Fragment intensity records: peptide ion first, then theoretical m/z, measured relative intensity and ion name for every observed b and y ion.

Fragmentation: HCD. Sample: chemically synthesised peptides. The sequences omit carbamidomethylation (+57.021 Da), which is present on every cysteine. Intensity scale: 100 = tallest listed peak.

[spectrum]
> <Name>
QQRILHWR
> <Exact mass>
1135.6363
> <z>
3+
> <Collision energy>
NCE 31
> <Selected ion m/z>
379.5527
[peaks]
175.119 42.8 [y_1]
207.116 2.9 [b_3(2+)]
249.632 35.3 [y_3(2+)]
263.658 1.6 [b_4(2+)]
306.174 4.7 [y_4(2+)]
361.198 100.0 [y_2]
362.716 1.5 [y_5(2+)]
388.730 1.0 [b_6(2+)]
413.226 18.3 [b_3]
440.767 10.8 [y_6(2+)]
481.770 1.7 [b_7(2+)]
498.257 84.0 [y_3]
504.796 16.1 [y_7(2+)]
526.310 7.0 [b_4]
611.341 19.0 [y_4]
639.394 7.5 [b_5]
724.425 5.0 [y_5]

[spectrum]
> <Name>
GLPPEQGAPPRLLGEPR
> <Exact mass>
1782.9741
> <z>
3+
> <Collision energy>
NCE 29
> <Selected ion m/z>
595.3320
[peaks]
171.113 11.8 [b_2]
175.119 4.6 [y_1]
268.166 2.7 [b_3]
272.172 68.8 [y_2]
458.236 2.3 [y_4]
517.809 12.4 [y_9(2+)]
553.327 1.7 [y_10(2+)]
571.320 1.9 [y_5]
581.838 15.2 [y_11(2+)]
622.320 1.7 [b_6]
645.867 15.6 [y_12(2+)]
684.404 2.4 [y_6]
710.389 14.2 [y_13(2+)]
756.912 1.3 [b_15(2+)]
758.915 100.0 [y_14(2+)]
807.442 87.4 [y_15(2+)]

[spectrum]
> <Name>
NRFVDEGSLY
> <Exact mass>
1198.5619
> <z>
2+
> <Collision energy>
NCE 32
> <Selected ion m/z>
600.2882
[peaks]
182.081 76.2 [y_1]
271.151 8.3 [b_2]
295.165 28.4 [y_2]
316.661 1.7 [b_5(2+)]
381.182 4.6 [b_6(2+)]
382.197 0.6 [y_3]
409.693 2.8 [b_7(2+)]
418.220 5.6 [b_3]
439.219 2.0 [y_4]
453.209 4.1 [b_8(2+)]
509.751 0.3 [b_9(2+)]
517.288 22.7 [b_4]
568.261 0.4 [y_5]
632.315 48.1 [b_5]
683.288 0.2 [y_6]
761.358 17.9 [b_6]
818.379 27.3 [b_7]
905.411 100.0 [b_8]
1018.495 29.9 [b_9]

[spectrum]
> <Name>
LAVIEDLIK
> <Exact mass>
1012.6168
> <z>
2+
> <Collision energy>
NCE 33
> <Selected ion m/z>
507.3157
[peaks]
147.113 48.8 [y_1]
185.128 100.0 [b_2]
260.197 25.8 [y_2]
284.197 24.9 [b_3]
373.281 11.7 [y_3]
415.255 10.4 [y_7(2+)]
488.308 15.7 [y_4]
730.435 77.0 [y_6]
829.503 99.6 [y_7]
900.540 48.3 [y_8]

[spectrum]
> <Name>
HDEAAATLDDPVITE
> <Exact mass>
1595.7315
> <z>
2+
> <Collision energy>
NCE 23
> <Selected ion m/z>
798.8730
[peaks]
148.060 8.1 [y_1]
249.108 100.0 [y_2]
253.093 0.7 [b_2]
362.192 23.7 [y_3]
382.136 1.6 [b_3]
405.193 1.5 [b_8(2+)]
453.173 3.3 [b_4]
520.220 3.7 [b_10(2+)]
524.210 6.8 [b_5]
558.313 16.1 [y_5]
568.746 63.4 [b_11(2+)]
595.247 13.9 [b_6]
618.281 32.3 [b_12(2+)]
673.340 3.3 [y_6]
674.823 26.3 [b_13(2+)]
696.295 11.2 [b_7]
725.346 32.1 [b_14(2+)]
788.367 2.2 [y_7]
809.379 9.0 [b_8]
901.451 4.2 [y_8]
924.406 10.4 [b_9]
1002.499 3.1 [y_9]
1039.433 33.6 [b_10]
1073.536 1.3 [y_10]
1136.485 1.8 [b_11]
1235.554 55.1 [b_12]
1348.638 43.8 [b_13]

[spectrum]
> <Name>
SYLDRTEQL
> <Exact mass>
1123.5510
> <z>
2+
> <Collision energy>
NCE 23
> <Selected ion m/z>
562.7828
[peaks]
132.102 14.0 [y_1]
251.103 74.5 [b_2]
260.160 17.4 [y_2]
364.187 11.7 [b_3]
389.203 1.8 [y_3]
433.206 4.9 [b_7(2+)]
437.735 9.3 [y_7(2+)]
479.214 3.4 [b_4]
490.251 2.4 [y_4]
497.235 33.6 [b_8(2+)]
519.267 4.8 [y_8(2+)]
635.315 7.9 [b_5]
646.352 6.0 [y_5]
736.362 6.9 [b_6]
761.379 41.9 [y_6]
865.405 44.0 [b_7]
874.463 100.0 [y_7]
993.464 23.8 [b_8]
1037.526 1.1 [y_8]

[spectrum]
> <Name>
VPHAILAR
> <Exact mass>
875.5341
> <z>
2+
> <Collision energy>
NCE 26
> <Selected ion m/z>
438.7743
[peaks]
175.119 3.4 [y_1]
197.128 4.1 [b_2]
246.156 1.0 [y_2]
334.187 4.2 [b_3]
340.714 100.0 [y_6(2+)]
359.240 2.5 [y_3]
389.240 56.1 [y_7(2+)]
405.224 1.5 [b_4]
472.324 10.3 [y_4]
518.309 0.3 [b_5]
543.361 24.5 [y_5]
680.420 18.6 [y_6]
777.473 2.9 [y_7]

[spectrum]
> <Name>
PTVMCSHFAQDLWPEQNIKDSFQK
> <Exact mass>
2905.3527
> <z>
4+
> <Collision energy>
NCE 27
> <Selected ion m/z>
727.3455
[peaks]
147.113 9.3 [y_1]
199.108 33.2 [b_2]
275.171 3.8 [y_2]
298.176 9.2 [b_3]
407.173 17.9 [b_7(2+)]
422.240 1.7 [y_3]
433.243 1.6 [y_7(2+)]
445.230 3.1 [y_11(3+)]
480.707 12.7 [b_8(2+)]
509.272 11.7 [y_4]
516.226 10.6 [b_9(2+)]
554.293 10.6 [y_9(2+)]
580.255 10.6 [b_10(2+)]
589.247 6.6 [b_5]
618.815 3.0 [y_10(2+)]
624.299 8.0 [y_5]
637.768 52.6 [b_11(2+)]
667.341 100.0 [y_11(2+)]
694.310 23.1 [b_12(2+)]
744.367 4.3 [y_18(3+)]
752.394 16.2 [y_6]
760.381 34.6 [y_12(2+)]
787.350 15.9 [b_13(2+)]
813.338 5.3 [b_7]
816.923 11.9 [y_13(2+)]
826.722 10.5 [y_20(3+)]
870.402 26.7 [y_21(3+)]
874.436 15.8 [y_14(2+)]
903.425 41.0 [y_22(3+)]
937.107 26.0 [y_23(3+)]
960.407 4.1 [b_8]
973.984 10.1 [y_16(2+)]
979.521 7.5 [y_8]
1047.518 6.9 [y_17(2+)]
1107.579 4.4 [y_9]
1236.622 3.5 [y_10]
1333.675 23.9 [y_11]
1387.613 5.8 [b_12]

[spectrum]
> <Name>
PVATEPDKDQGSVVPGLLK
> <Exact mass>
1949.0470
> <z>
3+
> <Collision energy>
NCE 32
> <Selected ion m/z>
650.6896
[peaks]
147.113 23.7 [y_1]
197.128 57.4 [b_2]
260.197 21.4 [y_2]
268.166 46.0 [b_3]
369.213 6.2 [b_4]
373.281 2.8 [y_3]
430.302 4.8 [y_4]
498.256 15.2 [b_5]
527.355 100.0 [y_5]
613.288 3.5 [b_12(2+)]
620.867 9.2 [y_12(2+)]
626.424 15.5 [y_6]
662.823 4.4 [b_13(2+)]
678.380 3.6 [y_13(2+)]
710.336 6.2 [b_7]
725.492 4.4 [y_7]
726.906 66.8 [y_14(2+)]
791.428 5.4 [y_15(2+)]
812.524 5.5 [y_8]
841.952 13.4 [y_16(2+)]
869.545 17.5 [y_9]
877.470 56.8 [y_17(2+)]
927.004 14.5 [y_18(2+)]
953.457 3.3 [b_9]
997.604 6.5 [y_10]
1112.631 8.4 [y_11]
1452.806 4.8 [y_14]